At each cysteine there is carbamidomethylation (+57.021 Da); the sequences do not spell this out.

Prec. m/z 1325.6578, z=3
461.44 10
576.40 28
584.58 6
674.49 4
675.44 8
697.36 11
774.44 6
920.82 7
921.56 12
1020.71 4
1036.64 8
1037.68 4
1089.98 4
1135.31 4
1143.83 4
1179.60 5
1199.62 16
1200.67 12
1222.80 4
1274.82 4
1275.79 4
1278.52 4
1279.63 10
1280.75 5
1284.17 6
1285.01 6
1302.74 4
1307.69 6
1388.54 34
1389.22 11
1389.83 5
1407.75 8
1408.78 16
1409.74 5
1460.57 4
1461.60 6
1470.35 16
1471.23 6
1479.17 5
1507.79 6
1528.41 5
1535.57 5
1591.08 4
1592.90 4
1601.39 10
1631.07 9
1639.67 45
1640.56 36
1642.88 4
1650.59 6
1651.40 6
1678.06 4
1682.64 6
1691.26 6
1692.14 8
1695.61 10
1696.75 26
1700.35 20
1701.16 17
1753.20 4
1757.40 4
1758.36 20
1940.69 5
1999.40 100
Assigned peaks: 576.40 = y5+ | 675.44 = y6+ | 774.44 = y7+ | 921.56 = y8+ | 1020.71 = y9+ | 1222.80 = y11+ | 1279.63 = y12+ | 1408.78 = y13+ | 1507.79 = y14+ | 1179.60 = y24++ | 1388.54 = y28++ | 1470.35 = y29++ | 1639.67 = y32++ | 1696.75 = y33++ | 1753.20 = y34++ | 584.58 = b5+ | 697.36 = b6+ | 1036.64 = b9+ | 1199.62 = b10+ | 1089.98 = b21++ | 1284.17 = b25++ | 1601.39 = b31++ | 1700.35 = b33++ | 1631.07 = y32-H2O++ | 461.44 = y4+ or y8++ | 1037.68 = b9+ 13C | 1200.67 = b10+ 13C | 1280.75 = y12+ 13C | 1409.74 = y13+ 13C
Best candidate: LKNDILPLEYPYGTASTTGGSTSTVEGSDVFVVN[Deamidated]GQTR
Assignment confidence: 0.80
Could also be: LKNDILPLEYPYGTASTTGGSTSTVEGSDVFVVNGQ[Deamidated]TR (0.15)

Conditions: The specimen is from Verticillium longisporum. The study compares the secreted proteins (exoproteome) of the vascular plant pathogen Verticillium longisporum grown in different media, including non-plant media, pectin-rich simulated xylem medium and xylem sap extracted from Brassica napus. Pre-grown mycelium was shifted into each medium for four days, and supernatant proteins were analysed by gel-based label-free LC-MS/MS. Experimental condition: strain: Vl43; material: culture supernatant (exoproteome); medium: simulated xylem medium; time: 4 days in test medium after 4 days pre-culture. Enzymatic digestion was performed using trypsin. Peptides were fragmented with CID and the spectra were recorded on LTQ Orbitrap Velos. Low-resolution MS/MS; allow 0.5 m/z on fragment masses.